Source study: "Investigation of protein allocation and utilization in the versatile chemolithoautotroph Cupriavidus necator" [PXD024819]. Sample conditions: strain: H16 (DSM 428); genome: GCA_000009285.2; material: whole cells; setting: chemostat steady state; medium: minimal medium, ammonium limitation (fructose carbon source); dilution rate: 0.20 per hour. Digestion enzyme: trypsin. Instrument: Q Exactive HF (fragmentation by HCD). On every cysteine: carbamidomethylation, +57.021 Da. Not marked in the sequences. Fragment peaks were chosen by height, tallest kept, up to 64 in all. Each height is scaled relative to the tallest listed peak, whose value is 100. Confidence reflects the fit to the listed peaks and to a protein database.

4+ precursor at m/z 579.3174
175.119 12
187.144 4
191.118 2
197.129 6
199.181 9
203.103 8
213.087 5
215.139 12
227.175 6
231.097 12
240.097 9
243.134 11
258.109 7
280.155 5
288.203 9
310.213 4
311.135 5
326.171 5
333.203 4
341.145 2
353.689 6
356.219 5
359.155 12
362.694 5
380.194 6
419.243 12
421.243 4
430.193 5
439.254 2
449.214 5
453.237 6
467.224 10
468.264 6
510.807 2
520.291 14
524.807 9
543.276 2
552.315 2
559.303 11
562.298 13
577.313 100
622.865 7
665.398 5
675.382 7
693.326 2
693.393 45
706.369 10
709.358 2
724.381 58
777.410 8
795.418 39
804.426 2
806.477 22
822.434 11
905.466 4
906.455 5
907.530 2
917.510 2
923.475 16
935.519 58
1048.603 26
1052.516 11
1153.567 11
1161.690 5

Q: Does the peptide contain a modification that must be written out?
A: Modifications to report: none.

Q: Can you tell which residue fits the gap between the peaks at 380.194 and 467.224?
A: Taking the difference yields 87.030, in agreement with serine (S), residue mass 87.032.

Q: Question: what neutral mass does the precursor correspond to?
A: 2313.240 Da, obtained as 4 × (m/z − 1.00728).

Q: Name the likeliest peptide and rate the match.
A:
  IEHSLLLEILTEQAFGTMIR, 99%

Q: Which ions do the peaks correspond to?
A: y(1) (175.119); LL-CO internal (199.181); TE-CO internal (203.103); TE-H2O internal (213.087); a(2) (215.139); LL internal (227.175); TE internal (231.097); EQ-H2O internal (240.097); b(2) (243.134); EQ internal (258.109); y(5)-H2O++ (280.155); y(2) (288.203); TEQ-H2O internal (341.145); y(6)-H2O++ (353.689); LLE internal (356.219); TEQ internal (359.155); y(6)++ (362.694); b(3) (380.194); y(3) (419.243); TEQA internal (430.193); b(4)-H2O (449.214); y(8)-H2O++ (453.237); b(4) (467.224); b(8)++ (468.264); y(4) (520.291); b(9)++ (524.807); y(5)-H2O (559.303); b(5)-H2O (562.298); y(5) (577.313); b(11)-H2O++ (622.865); a(6) (665.398); b(6)-H2O (675.382); b(6) (693.393); y(6)-H2O (706.369); y(6) (724.381); y(7)-H2O (777.410); y(7) (795.418); b(7) (806.477); y(8)-H2O (905.466); y(8)-NH3 (906.455); a(8) (907.530); b(8)-H2O (917.510); y(8) (923.475); b(8) (935.519); b(9) (1048.603); y(9) (1052.516); y(10) (1153.567); b(10) (1161.690)

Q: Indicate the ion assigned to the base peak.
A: m/z 577.313: y(5), the last 5 residues (GTMIR), charge 1+.